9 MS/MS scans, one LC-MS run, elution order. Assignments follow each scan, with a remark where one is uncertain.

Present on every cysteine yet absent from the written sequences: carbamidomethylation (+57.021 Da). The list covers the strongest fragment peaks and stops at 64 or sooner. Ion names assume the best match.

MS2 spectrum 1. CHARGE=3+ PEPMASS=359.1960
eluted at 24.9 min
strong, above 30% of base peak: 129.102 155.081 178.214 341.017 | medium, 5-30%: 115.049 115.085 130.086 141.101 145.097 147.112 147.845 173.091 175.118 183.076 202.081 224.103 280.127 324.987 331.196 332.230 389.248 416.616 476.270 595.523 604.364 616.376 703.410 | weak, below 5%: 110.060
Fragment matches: no assignments
Interpretation: no confident match
Measured neutral mass: 1074.566 Da

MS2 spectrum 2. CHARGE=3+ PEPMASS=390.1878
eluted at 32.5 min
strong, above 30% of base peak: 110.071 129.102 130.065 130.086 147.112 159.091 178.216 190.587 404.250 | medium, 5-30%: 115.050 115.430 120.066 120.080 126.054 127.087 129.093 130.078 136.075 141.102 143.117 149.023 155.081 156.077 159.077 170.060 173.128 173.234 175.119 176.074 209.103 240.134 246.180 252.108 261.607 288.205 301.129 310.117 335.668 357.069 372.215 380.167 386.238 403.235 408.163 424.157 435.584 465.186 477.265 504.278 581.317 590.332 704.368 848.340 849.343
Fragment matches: no assignments
Interpretation: no reliable match
Measured neutral mass: 1167.542 Da

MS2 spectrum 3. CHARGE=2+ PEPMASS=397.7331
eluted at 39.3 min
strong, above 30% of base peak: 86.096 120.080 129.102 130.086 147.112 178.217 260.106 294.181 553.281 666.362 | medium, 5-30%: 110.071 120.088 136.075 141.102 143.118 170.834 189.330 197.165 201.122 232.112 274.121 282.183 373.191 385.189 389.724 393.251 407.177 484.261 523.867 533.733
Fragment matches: y1 (147.112), y2 (294.181), y6 (666.362), y1-H2O (129.102), y1-NH3 (130.086), b5-NH3 (484.261), MIGA internal (373.191), imm L/I (86.096), imm F (120.080)
Interpretation: KMIGAFK
Confidence: 70%
Also possible: something unlisted, 30%
Measured neutral mass: 793.452 Da

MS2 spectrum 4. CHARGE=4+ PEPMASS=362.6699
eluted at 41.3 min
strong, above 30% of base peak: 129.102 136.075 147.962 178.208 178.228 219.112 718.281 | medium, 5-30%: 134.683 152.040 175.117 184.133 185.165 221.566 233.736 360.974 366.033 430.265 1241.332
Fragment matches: no assignments
Interpretation: no peptide assigned
Measured neutral mass: 1446.650 Da

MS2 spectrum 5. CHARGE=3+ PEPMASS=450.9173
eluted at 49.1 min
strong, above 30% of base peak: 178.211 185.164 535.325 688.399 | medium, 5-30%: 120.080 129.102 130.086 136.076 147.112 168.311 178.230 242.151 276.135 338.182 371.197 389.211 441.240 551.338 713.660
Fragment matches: no assignments
Interpretation: no peptide assigned
Measured neutral mass: 1349.730 Da

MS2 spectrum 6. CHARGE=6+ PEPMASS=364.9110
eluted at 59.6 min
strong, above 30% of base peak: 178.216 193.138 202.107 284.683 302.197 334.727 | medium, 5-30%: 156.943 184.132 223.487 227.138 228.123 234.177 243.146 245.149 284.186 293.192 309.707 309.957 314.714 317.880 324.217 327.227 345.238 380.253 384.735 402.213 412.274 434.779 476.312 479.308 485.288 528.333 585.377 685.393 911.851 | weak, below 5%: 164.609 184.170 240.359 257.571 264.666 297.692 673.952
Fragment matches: no assignments
Interpretation: unassigned
Measured neutral mass: 2183.422 Da

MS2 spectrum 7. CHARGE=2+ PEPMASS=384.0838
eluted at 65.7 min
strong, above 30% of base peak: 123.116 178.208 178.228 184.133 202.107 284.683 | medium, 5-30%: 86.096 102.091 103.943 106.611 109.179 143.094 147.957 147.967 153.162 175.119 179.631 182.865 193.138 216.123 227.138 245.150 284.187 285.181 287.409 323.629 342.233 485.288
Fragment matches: no assignments
Interpretation: no confident match
Measured neutral mass: 766.153 Da

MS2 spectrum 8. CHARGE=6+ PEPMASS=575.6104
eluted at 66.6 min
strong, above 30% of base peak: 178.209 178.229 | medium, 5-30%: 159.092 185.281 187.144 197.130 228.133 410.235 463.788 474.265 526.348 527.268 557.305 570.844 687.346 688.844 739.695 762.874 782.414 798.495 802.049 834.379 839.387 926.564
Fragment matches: no assignments
Interpretation: no peptide assigned
Measured neutral mass: 3447.619 Da

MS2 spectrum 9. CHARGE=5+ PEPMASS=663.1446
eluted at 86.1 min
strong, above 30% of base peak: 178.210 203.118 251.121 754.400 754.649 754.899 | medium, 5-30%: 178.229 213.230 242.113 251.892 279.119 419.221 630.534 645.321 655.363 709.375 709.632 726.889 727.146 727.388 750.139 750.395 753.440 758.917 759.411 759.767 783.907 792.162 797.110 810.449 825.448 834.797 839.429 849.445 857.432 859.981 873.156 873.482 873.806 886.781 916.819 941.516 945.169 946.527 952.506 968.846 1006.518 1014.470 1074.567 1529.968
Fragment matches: no assignments
Interpretation: no reliable match
Measured neutral mass: 3310.687 Da

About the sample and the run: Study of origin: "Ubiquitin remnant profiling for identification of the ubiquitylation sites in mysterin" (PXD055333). The sample originates from Homo sapiens. Sample details: strain: HEK293T; material: cells; genotype: mysterin RING finger and ATPase mutant (H4014N/K2426A/K2775A) overexpression; extract: K-ε-GG ubiquitin remnant peptide enrichment. The peptides come from proteins digested with trypsin. Fragmentation was carried out by HCD, with Orbitrap Fusion Lumos as the instrument.